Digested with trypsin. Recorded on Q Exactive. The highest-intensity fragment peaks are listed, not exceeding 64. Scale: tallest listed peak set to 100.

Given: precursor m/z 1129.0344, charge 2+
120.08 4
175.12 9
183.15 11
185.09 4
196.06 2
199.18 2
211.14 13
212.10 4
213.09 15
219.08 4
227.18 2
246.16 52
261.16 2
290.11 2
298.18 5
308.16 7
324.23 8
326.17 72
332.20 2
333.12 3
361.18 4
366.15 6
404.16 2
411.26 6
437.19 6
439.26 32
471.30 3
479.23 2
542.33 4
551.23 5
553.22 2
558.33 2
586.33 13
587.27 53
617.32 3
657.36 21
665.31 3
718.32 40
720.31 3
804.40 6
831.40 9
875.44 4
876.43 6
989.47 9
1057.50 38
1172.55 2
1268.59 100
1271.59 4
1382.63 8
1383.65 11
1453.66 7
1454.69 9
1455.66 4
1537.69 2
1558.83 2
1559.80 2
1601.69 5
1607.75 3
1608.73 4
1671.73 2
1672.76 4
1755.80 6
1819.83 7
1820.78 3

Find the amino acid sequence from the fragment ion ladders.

Precursor m/z 1129.0344 at 2+ works out to 2256.054 Da neutral mass.

y series | from C-terminus | start H2O + H+ (19.018):
y1 175.12: +156.10 = R
y2 246.16: +71.04 = A
y3 361.18: +115.02 = D
y5 587.27: +226.09 = a gap, perhaps E + P
y6 718.32: +131.05 = M
y7 831.40: +113.08 = L/I
y9 1057.50: +226.10 = a gap, perhaps E + P
y11 1268.59: +211.09 = a gap, perhaps N + P
y12 1382.63: +114.04 = N
y(n) 1671.73: +289.10 = a gap, perhaps C + W
Difference between MH+ and the last y ion: 585.33 = an unresolved gap

b series | from N-terminus | start H+ (1.007):
b2 213.09: +212.08 = a gap, perhaps D + P
b3 326.17: +113.08 = L/I
b4 439.26: +113.09 = L/I
b5 586.33: +147.07 = F
b6 657.36: +71.03 = A
b7 804.40: +147.04 = M(+15.99)
b8 875.44: +71.04 = A
b9 989.47: +114.03 = N

What the steps support is (212.08 Da)LLFAM[Oxidation]AN(211.09 Da)(226.10 Da)LM(226.09 Da)DAR; they leave the rest open. Each L may be isoleucine.

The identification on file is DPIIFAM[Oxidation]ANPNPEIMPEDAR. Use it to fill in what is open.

212.08 = DP (calculated 212.080)
211.09 = PN (calculated 211.096)
226.10 = PE (calculated 226.095)
226.09 = PE (calculated 226.095)
The peptide's calculated mass is 2256.055 Da.

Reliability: secure
Fragment matches: {"120.08": "imm F", "175.12": "y1", "183.15": "internal PI-CO", "185.09": "a2", "199.18": "internal II-CO", "211.14": "internal PI", "212.10": "internal NP", "213.09": "b2", "219.08": "internal AM[Oxidation]", "227.18": "internal II", "246.16": "y2", "261.16": "internal IF", "290.11": "internal AM[Oxidation]A", "298.18": "a3", "308.16": "b3-H2O", "324.23": "internal PII", "326.17": "b3", "332.20": "internal IFA", "333.12": "internal M[Oxidation]AN", "361.18": "y3", "366.15": "internal FAM[Oxidation]", "404.16": "internal AM[Oxidation]AN", "411.26": "a4", "437.19": "internal FAM[Oxidation]A", "439.26": "b4", "471.30": "internal PIIF", "479.23": "internal IFAM[Oxidation]", "542.33": "internal PIIFA", "558.33": "a5", "586.33": "b5", "587.27": "y5", "657.36": "b6", "718.32": "y6", "804.40": "b7", "831.40": "y7", "875.44": "b8", "989.47": "b9", "1057.50": "y9", "1268.59": "y11", "1382.63": "y12", "1607.75": "y15-CH4SO", "1671.73": "y15"}